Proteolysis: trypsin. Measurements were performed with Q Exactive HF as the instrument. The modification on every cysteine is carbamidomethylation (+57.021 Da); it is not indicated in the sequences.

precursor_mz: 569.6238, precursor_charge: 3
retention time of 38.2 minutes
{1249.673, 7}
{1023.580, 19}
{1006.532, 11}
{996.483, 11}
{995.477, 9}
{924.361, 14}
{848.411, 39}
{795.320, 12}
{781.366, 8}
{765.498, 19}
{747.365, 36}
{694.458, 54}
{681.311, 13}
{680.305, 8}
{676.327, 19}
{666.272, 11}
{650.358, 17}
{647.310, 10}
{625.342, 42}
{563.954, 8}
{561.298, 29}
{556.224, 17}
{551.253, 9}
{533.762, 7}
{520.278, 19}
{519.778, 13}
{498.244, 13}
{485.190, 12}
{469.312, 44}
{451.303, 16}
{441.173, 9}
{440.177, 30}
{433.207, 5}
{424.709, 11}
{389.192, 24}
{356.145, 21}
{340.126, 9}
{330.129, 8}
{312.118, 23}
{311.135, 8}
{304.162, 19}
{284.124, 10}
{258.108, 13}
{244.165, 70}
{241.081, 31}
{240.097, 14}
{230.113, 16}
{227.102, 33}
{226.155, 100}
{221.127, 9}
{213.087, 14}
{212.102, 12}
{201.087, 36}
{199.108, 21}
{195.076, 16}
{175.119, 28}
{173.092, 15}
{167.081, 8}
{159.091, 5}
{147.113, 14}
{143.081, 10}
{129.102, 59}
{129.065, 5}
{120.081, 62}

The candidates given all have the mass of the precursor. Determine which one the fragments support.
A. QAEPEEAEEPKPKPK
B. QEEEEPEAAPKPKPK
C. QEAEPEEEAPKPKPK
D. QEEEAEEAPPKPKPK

C, namely QEAEPEEEAPKPKPK. How many b and y ions match? 5 for A, 6 for B, 9 for C and 5 for D.

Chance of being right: 99%
Peaks accounted for:
m/z 147.113: y1
m/z 244.165: y2
m/z 469.312: y4
m/z 694.458: y6
m/z 765.498: y7
m/z 1023.580: y9
m/z 1249.673: y11
m/z 625.342: y11++
m/z 258.108: b2
m/z 129.102: y1-H2O
m/z 226.155: y2-H2O
m/z 451.303: y4-H2O
m/z 240.097: b2-H2O
m/z 241.081: b2-NH3
m/z 311.135: b3-H2O
m/z 312.118: b3-NH3
m/z 440.177: b4-H2O
m/z 666.272: b6-H2O
m/z 795.320: b7-H2O
m/z 924.361: b8-H2O
m/z 230.113: a2
m/z 330.129: EAE internal
m/z 356.145: EPE internal
m/z 485.190: EPEE internal
m/z 556.224: PEEEA internal